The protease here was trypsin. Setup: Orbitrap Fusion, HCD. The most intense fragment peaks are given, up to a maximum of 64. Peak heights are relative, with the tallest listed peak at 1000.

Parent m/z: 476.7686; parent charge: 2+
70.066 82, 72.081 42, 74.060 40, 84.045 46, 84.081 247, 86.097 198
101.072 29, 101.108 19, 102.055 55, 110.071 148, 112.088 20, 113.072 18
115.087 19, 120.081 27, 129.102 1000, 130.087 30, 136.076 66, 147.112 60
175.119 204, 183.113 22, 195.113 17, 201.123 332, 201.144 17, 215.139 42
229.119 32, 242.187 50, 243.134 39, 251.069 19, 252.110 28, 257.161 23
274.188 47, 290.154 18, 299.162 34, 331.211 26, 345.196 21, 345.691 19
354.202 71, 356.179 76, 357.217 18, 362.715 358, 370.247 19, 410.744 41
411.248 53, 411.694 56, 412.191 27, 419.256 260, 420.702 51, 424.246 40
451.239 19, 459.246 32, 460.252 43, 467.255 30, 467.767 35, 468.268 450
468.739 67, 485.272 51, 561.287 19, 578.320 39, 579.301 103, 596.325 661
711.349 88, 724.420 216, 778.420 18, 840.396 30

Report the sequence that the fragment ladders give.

Precursor: m/z 476.7686; charge: 2+; neutral mass: 951.523 Da.

Here is the y series, read from the C-terminus and starting from water plus a proton (19.018):
y1 175.119: +156.101 = R
y2 274.188: +99.069 = V
y3 411.248: +137.060 = H
y4 468.268: +57.020 = G
y5 596.325: +128.057 = Q
y6 724.420: +128.095 = K
From the last y ion up to MH+: 228.11 = tentatively D + L/I, or E + V, or M + P, order unknown

Here is the b series, read from the N-terminus and starting from a proton (1.007):
b2 229.119: +228.112 = tentatively D + L/I, or E + V, or M + P, order unknown
b3 357.217: +128.098 = K
b4 485.272: +128.055 = Q
b? 778.420: +293.148 = tentatively H + R, order unknown
Mass difference, last b ion to MH+ minus H2O: 156.10 = R

These singly charged ions give only part of the sequence: [228.112 Da]KQGHVR.

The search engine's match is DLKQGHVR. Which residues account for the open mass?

DL accounts for the 228.112 gap (calc. 228.111).
Its calculated mass is 951.525 Da, and the precursor gives 951.523.

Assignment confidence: near certain
Labelled peaks: imm. V = 72.081, imm. Q-NH3 = 84.045, imm. K-NH3 = 84.081, imm. L/I = 86.097, imm. Q = 101.072, imm. K = 101.108, imm. H = 110.071, imm. R-NH3 = 112.088, y1 = 175.119, a2 = 201.123, b2 = 229.119, internal LK = 242.187, y2-NH3 = 257.161, y2 = 274.188, y5-NH3^2+ = 290.154, y6-NH3^2+ = 354.202, b3 = 357.217, y6^2+ = 362.715, internal LKQ = 370.247, y7-NH3^2+ = 410.744, y3 = 411.248, y7^2+ = 419.256, y4-NH3 = 451.239, b4-H2O = 467.255, p-H2O^2+ = 467.767, y4 = 468.268, b4 = 485.272, y5-NH3 = 579.301, y5 = 596.325, y6 = 724.420, b7 = 778.420